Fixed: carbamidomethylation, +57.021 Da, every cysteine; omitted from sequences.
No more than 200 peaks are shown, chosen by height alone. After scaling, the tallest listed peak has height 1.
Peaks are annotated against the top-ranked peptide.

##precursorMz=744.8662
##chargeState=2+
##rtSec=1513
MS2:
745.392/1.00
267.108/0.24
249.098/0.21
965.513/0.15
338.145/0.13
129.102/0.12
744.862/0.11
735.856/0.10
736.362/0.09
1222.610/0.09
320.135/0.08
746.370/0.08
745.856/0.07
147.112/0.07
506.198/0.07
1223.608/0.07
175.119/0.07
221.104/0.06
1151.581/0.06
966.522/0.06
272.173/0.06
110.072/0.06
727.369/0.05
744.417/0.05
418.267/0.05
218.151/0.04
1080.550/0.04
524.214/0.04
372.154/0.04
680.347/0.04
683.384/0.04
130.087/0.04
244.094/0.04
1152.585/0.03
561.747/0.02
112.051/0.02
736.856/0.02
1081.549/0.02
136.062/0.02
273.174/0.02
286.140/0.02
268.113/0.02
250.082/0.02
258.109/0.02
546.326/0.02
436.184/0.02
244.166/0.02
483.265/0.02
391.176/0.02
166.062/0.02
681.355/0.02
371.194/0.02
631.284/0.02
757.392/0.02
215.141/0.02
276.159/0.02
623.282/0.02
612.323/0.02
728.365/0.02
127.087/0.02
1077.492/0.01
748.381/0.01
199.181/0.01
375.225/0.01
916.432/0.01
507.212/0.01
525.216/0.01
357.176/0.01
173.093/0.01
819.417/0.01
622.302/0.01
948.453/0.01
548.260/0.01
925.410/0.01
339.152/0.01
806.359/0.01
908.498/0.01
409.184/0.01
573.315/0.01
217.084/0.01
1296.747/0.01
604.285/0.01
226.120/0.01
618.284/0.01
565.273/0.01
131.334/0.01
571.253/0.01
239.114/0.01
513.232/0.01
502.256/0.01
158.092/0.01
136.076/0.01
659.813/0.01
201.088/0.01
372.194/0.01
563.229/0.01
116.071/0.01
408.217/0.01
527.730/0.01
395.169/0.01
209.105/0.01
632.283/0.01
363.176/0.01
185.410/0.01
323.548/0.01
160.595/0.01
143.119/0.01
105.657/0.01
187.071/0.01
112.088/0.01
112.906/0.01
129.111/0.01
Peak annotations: b2 (267.108); b2-H2O (249.098); y9 (965.513); b3 (338.145); y1-H2O (129.102); precursor++ (744.862); precursor-H2O++ (735.856); precursor-H2O++ 13C (736.362); y12 (1222.610); b3-H2O (320.135); y1 (147.112); b5-H2O (506.198); y12 13C (1223.608); y11 (1151.581); y9 13C (966.522); imm. H (110.072); y4 (418.267); y2 (218.151); y10 (1080.550); b5 (524.214); y13++ (680.347); y6 (683.384); y1-NH3 (130.087); int(ADG) (244.094); y11 13C (1152.585); y10 13C (1081.549); b2 13C (268.113); int(AAD) (258.109); y5 (546.326); y9++ (483.265); b4-H2O (391.176); b5 13C (525.216); b9-H2O (925.410); b3 13C (339.152); b8 (806.359); y8 (908.498); b4 (409.184); int(PQ) (226.120); a2 (239.114); b6-H2O (563.229); b10-NH3++ (527.730); b8-NH3++ (395.169); int(HA) (209.105); int(PQH) (363.176); int(AD) (187.071)
Call: EHAADGPQHQSLAK (confident)
Modifications: none
Formula: C62H97N21O22
Theoretical neutral mass: 1487.7117 Da
Explained intensity: 51%
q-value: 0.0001
Protein: A-kinase anchor protein 12 (Akap12, Q9WTQ5)
Organism: Mus musculus
Measured neutral mass: 1487.718 Da

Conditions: In terms of species, the sample is from Mus musculus. Conditions of this sample: genotype: wild type. Protease used: trypsin. Measured on Q Exactive Plus (HCD).